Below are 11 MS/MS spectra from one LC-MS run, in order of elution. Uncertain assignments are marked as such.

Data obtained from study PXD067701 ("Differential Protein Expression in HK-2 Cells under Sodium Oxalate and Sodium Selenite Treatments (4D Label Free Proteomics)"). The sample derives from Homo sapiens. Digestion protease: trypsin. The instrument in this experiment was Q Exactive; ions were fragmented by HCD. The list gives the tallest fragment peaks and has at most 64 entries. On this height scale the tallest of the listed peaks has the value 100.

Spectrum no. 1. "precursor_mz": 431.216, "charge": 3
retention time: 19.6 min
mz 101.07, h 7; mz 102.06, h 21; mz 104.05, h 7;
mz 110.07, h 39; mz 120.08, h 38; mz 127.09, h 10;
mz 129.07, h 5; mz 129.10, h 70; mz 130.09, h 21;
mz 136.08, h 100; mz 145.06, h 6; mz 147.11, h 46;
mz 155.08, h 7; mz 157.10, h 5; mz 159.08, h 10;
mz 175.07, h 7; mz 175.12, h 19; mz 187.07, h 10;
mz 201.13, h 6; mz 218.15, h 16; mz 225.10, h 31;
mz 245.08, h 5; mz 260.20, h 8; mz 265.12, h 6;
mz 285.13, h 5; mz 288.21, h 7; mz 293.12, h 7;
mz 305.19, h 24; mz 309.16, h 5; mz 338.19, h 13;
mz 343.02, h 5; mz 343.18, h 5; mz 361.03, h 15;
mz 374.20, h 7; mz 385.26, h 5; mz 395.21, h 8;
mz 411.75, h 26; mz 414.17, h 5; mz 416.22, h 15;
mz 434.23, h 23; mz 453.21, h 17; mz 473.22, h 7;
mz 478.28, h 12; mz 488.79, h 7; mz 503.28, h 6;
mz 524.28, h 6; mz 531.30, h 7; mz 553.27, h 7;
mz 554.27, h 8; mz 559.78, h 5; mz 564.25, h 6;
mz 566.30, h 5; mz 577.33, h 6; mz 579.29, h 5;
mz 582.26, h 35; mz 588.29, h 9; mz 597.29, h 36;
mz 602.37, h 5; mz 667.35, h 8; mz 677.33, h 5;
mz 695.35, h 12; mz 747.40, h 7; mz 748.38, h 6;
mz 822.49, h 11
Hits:
1) SHIDELYESAK	high
Modified residues: none
Peaks accounted for:
102.06,immonium E
110.07,immonium H
129.10,y1-H2O
130.09,y1-NH3
136.08,immonium Y
147.11,y1
159.08,int. SA
201.13,y2-NH3
218.15,y2
225.10,b2
245.08,int. DE
265.12,int. YE-CO
293.12,int. YE
305.19,y3
338.19,b3
416.22,y4-H2O
434.23,y4
453.21,b4
564.25,b5-H2O
579.29,y5-H2O
582.26,b5
597.29,y5
667.35,a6
677.33,b6-H2O
695.35,b6

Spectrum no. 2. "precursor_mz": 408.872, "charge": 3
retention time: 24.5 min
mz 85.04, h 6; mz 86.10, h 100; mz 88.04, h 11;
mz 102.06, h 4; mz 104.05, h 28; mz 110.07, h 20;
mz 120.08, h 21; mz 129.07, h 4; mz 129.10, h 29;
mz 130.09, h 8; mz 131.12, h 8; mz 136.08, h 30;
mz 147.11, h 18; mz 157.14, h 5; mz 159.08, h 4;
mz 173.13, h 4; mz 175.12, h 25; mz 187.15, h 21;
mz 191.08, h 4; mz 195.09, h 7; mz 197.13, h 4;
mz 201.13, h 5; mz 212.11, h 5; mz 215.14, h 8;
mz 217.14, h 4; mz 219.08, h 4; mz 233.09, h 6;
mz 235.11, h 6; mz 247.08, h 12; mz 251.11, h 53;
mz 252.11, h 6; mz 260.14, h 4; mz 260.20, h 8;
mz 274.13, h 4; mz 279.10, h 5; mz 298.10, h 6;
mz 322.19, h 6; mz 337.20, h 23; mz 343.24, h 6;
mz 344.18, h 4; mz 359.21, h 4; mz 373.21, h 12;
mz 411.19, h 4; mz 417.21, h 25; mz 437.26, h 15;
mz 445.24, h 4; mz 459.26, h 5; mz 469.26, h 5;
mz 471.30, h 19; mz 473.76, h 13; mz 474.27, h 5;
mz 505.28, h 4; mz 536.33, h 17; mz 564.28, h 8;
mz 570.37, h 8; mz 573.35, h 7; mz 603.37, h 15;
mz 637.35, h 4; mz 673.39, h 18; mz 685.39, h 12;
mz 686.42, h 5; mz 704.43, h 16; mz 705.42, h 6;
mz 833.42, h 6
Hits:
1) DYLC[+57.0215]HVYVR	high
Modified residues: carbamidomethylation on C4
Peaks accounted for:
86.10,immonium L/I
88.04,a1
110.07,immonium H
136.08,immonium Y
175.12,y1
251.11,a2
274.13,int. LC[+57.0215]
279.10,b2
337.20,y5²⁺
417.21,y6²⁺
437.26,y3
473.76,y7²⁺
536.33,y4
673.39,y5
833.42,y6

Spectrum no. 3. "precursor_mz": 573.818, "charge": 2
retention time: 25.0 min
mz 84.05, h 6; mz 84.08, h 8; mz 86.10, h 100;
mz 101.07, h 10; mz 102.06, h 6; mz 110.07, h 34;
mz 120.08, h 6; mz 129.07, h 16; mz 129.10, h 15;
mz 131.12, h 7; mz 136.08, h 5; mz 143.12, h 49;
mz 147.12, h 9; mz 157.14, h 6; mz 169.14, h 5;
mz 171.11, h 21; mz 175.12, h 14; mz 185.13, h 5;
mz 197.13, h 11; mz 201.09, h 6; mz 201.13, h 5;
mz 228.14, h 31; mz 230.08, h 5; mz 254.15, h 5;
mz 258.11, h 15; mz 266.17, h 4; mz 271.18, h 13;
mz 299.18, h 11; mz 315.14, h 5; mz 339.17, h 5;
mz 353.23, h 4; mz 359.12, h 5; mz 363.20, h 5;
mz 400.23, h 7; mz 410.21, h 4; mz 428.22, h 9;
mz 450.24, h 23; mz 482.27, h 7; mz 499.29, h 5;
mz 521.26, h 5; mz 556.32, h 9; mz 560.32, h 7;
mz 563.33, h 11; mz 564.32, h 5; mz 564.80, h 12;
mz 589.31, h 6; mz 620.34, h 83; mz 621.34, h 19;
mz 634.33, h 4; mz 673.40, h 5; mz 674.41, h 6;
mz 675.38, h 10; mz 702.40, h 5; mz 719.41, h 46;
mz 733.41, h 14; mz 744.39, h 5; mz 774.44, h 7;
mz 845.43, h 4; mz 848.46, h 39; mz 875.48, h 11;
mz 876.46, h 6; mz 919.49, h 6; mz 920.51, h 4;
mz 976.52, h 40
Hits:
1) GLGAEVGISTSR	high
Modified residues: none
Peaks accounted for:
84.05,immonium E-H2O
86.10,immonium L/I
101.07,int. GA-CO
102.06,immonium E
129.07,int. GA
143.12,a2
171.11,b2
175.12,y1
201.09,int. AE
201.13,int. IS
228.14,b3
271.18,a4
299.18,b4
363.20,y3
400.23,a5
410.21,b5-H2O
428.22,b5
450.24,y4
563.33,y5
564.80,precursor-H2O²⁺
620.34,y6
702.40,y7-NH3
719.41,y7
848.46,y8
919.49,y9
976.52,y10

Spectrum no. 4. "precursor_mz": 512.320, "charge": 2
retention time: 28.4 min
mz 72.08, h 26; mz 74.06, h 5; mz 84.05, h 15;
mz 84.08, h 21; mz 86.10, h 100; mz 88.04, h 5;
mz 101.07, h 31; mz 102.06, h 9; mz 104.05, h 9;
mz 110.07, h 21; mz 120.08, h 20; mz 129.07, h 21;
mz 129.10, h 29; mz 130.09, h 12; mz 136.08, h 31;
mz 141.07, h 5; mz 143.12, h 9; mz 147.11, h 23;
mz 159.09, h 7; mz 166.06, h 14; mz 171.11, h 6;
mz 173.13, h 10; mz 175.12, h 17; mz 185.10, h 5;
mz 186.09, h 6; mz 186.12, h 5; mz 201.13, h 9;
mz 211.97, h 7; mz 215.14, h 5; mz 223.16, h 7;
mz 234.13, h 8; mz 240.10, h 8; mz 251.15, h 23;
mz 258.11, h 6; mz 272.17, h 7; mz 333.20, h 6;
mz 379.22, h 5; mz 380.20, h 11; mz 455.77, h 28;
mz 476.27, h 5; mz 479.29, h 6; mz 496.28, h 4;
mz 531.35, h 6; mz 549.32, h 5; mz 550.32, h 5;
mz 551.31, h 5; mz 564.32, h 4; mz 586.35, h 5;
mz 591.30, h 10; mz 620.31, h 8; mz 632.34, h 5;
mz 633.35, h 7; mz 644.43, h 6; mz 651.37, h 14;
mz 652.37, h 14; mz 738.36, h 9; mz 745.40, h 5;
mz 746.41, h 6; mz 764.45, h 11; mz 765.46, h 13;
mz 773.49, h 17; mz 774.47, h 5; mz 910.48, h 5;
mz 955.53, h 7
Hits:
1) LHEIALSIK	high
Modified residues: none
Peaks accounted for:
84.05,immonium E-H2O
84.08,immonium K-NH3
86.10,immonium L/I
102.06,immonium E
110.07,immonium H
129.10,y1-H2O
130.09,y1-NH3
147.11,y1
223.16,a2
251.15,b2
455.77,y8²⁺
531.35,y5
564.32,b5
644.43,y6
746.41,b7-H2O

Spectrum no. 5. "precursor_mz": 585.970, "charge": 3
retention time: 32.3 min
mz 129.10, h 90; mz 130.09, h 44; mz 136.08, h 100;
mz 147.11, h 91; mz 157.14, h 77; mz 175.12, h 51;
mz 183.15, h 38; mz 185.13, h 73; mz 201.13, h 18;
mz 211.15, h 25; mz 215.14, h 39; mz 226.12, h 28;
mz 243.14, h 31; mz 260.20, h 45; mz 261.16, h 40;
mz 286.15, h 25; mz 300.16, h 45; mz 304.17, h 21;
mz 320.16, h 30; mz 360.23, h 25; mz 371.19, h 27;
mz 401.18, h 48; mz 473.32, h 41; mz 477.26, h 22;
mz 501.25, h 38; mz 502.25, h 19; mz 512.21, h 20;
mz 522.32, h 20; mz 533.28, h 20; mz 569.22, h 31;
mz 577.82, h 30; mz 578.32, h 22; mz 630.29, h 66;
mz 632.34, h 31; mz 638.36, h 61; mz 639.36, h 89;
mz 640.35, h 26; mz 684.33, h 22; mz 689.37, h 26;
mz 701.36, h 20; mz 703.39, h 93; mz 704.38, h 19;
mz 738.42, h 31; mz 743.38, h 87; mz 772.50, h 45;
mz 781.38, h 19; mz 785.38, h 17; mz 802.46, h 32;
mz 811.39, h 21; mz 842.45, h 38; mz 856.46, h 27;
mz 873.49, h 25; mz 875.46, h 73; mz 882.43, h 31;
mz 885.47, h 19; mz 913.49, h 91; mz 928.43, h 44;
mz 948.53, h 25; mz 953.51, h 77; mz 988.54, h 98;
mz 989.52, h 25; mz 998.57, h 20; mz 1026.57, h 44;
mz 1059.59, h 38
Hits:
1) AYHTQTTPLIEYYR	fairly high
Modified residues: none
Peaks accounted for:
136.08,immonium Y
175.12,y1
477.26,y7²⁺
501.25,y3
630.29,y4
743.38,y5
856.46,y6
882.43,b8-H2O

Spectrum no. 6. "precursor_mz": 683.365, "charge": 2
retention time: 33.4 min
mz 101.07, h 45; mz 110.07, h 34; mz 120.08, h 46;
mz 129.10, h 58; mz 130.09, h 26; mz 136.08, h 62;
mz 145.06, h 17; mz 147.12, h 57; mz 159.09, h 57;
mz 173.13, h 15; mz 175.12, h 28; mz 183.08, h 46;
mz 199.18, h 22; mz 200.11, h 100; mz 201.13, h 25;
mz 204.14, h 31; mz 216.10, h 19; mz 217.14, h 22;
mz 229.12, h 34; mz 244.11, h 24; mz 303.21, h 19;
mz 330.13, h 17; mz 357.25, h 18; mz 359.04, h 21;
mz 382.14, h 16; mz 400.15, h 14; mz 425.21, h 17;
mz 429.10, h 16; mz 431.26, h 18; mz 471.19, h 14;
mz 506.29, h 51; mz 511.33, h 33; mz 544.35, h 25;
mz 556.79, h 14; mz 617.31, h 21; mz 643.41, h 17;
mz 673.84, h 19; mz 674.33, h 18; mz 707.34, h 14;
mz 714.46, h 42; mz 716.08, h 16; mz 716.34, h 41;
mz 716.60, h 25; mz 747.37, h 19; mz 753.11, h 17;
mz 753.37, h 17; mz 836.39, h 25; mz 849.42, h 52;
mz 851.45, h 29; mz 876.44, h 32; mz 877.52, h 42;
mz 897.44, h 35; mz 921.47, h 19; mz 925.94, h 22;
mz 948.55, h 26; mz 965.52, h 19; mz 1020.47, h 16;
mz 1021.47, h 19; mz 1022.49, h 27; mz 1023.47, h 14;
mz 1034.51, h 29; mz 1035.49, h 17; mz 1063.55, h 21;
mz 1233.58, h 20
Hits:
1) GGTSDAYAVIQVGK	high
Modified residues: none
Peaks accounted for:
101.07,immonium Q
129.10,y1-H2O
130.09,y1-NH3
136.08,immonium Y
147.12,y1
204.14,y2
216.10,b3
303.21,y3
400.15,b5-H2O
431.26,y4
471.19,b6-H2O
544.35,y5
643.41,y6
714.46,y7
877.52,y8
948.55,y9

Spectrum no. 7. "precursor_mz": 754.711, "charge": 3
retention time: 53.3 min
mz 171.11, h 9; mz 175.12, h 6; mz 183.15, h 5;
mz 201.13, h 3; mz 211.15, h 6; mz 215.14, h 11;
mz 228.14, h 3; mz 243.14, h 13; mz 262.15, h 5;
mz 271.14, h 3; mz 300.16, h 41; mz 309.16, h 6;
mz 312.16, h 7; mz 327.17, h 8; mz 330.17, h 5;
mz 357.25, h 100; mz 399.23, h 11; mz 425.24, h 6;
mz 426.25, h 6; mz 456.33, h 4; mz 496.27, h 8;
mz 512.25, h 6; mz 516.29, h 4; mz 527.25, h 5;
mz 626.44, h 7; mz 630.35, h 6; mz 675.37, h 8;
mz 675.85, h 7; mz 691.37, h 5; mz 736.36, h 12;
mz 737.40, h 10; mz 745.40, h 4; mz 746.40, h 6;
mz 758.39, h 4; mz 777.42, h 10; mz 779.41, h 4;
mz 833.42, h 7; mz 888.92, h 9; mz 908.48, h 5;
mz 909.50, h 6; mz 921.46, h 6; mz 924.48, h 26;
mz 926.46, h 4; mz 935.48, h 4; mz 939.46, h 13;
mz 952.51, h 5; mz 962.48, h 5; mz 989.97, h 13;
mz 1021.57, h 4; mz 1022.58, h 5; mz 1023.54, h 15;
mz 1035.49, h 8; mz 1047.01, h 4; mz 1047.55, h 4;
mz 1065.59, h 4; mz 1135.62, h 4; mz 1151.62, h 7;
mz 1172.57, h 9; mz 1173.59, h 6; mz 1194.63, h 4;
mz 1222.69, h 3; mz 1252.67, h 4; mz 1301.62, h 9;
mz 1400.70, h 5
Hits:
1) GIITTGSTMVEHNYYVSAYR	fairly high
Modified residues: none
Peaks accounted for:
171.11,b2
175.12,y1
630.35,b7
758.39,y6
888.92,y15²⁺
921.46,y7
939.46,y16²⁺
989.97,y17²⁺
1035.49,y8
1172.57,y9
1301.62,y10
1400.70,y11

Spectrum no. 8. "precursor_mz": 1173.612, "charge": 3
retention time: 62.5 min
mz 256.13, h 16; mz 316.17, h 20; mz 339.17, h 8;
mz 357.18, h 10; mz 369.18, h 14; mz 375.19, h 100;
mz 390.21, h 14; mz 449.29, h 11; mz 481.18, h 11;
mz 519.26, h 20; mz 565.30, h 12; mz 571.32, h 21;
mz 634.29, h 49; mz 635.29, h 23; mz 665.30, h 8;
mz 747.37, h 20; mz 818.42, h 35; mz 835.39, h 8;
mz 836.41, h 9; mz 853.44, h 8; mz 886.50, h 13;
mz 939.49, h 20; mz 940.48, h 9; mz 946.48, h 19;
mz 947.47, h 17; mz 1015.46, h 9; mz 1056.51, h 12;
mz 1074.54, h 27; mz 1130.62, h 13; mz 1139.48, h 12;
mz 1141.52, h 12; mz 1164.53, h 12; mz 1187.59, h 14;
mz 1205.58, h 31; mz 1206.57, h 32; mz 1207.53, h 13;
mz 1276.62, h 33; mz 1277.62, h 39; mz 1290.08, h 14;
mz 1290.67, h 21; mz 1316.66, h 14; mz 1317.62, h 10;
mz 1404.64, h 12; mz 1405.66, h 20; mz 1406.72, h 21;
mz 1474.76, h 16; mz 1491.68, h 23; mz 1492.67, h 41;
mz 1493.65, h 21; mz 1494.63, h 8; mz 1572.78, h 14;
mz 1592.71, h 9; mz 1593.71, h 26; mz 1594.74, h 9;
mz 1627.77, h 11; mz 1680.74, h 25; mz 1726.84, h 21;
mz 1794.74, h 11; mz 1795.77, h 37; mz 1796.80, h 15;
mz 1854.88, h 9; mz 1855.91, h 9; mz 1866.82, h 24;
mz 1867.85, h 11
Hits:
1) VLVHPPQDGEDEPTLVQKEPVEAAPAAEPVPAST isolated at M+1	very low
2) VLVHPPQDGEDEPTLVQ[+0.9840]KEPVEAAPAAEPVPAST	very low
3) VLVHPPQ[+0.9840]DGEDEPTLVQKEPVEAAPAAEPVPAST	very low
Peaks accounted for for the leading candidate:
357.18,y4-H2O
375.19,y4
449.29,b4
571.32,y6
886.50,b8
939.49,y10
1187.59,b11
1316.66,y26²⁺
1406.72,y15
1594.74,y31-H2O²⁺
1627.77,b15
1726.84,b16

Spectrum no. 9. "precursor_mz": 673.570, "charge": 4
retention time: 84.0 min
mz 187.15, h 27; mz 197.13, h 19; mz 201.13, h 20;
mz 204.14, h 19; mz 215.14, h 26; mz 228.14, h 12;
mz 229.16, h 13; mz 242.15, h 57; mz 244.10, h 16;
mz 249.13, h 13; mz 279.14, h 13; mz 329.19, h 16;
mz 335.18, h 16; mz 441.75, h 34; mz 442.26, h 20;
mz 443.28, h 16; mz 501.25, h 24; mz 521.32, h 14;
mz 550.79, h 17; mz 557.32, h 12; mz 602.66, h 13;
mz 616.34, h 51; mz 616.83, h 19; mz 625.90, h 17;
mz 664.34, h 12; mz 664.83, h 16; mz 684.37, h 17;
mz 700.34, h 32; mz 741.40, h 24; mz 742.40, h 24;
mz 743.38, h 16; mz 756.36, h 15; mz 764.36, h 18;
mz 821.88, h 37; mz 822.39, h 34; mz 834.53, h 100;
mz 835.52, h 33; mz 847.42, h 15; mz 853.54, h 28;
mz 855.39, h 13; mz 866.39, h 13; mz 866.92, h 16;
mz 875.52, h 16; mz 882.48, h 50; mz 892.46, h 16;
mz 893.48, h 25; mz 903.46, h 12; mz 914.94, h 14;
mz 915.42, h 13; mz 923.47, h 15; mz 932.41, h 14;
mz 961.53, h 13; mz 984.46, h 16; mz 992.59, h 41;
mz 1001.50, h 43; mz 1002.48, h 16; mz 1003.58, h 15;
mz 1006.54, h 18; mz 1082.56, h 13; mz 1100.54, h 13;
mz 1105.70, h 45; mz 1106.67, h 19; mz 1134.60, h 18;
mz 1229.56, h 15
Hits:
1) ITFEDEQSVDQAVNMHFHDIMGK	fairly high
Modified residues: none
Peaks accounted for:
187.15,a2
197.13,b2-H2O
204.14,y2
215.14,b2
335.18,y3
700.34,y6
764.36,y13²⁺
821.88,y14²⁺
847.42,y7
914.94,y16²⁺
932.41,b8-H2O
984.46,y8
1229.56,y10

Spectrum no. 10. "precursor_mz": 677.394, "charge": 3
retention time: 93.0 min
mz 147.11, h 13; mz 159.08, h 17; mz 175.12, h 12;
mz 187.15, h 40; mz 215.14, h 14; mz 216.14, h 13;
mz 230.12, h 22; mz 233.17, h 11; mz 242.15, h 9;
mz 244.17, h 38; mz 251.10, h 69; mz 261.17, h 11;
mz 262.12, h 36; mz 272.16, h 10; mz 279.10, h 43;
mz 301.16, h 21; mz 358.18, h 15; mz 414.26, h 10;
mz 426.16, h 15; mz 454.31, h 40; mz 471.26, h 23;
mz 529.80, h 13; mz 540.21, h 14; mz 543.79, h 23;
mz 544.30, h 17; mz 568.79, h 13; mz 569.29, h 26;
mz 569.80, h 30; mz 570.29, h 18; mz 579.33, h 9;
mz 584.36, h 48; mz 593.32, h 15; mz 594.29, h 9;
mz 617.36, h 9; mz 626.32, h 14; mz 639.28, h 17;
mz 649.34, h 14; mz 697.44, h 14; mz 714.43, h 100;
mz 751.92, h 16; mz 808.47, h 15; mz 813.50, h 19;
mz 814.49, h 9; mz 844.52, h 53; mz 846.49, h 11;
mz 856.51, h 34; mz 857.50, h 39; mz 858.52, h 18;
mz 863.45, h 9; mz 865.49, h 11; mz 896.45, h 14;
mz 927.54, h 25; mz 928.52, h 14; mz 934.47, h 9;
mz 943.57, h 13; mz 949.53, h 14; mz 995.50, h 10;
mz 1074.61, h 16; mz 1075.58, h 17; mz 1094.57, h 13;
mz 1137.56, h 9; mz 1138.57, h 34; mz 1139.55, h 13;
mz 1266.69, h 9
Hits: no peptide assigned

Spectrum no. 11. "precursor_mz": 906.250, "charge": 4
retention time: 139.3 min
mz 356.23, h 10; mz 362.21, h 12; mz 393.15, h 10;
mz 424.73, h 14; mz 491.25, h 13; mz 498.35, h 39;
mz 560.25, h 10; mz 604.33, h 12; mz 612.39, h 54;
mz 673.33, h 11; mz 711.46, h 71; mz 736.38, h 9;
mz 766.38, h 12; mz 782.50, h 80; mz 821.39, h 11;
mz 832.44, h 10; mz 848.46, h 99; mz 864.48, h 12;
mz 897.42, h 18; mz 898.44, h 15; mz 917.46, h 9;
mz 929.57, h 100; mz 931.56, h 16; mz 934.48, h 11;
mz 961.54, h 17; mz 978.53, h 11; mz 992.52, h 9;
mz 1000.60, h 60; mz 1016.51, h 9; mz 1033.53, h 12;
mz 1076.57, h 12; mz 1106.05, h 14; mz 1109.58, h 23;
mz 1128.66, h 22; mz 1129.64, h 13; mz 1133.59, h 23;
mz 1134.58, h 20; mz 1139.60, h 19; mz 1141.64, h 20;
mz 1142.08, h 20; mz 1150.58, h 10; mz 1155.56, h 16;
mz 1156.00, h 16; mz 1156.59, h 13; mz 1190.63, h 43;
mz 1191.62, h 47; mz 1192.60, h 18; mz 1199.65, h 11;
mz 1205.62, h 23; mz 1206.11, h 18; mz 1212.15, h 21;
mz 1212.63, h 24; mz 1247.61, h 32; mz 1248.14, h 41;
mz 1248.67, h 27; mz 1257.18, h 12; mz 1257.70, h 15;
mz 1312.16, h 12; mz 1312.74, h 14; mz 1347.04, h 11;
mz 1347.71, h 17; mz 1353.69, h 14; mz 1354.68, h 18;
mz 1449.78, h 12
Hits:
1) VIGTLEEVHMPQN[+0.9840]GINHPGITALAQAFAVNPLLR	medium
2) VIGTLEEVHMPQNGIN[+0.9840]HPGITALAQAFAVNPLLR	very low
Localization is not certain.
Peaks accounted for for the leading candidate:
356.23,y6²⁺
498.35,y4
612.39,y5
711.46,y6
782.50,y7
929.57,y8
978.53,b9
1000.60,y9
1109.58,b10
1128.66,y10
1199.65,y23-H2O²⁺
1212.15,b23²⁺
1248.67,y24-NH3²⁺
1257.18,y24²⁺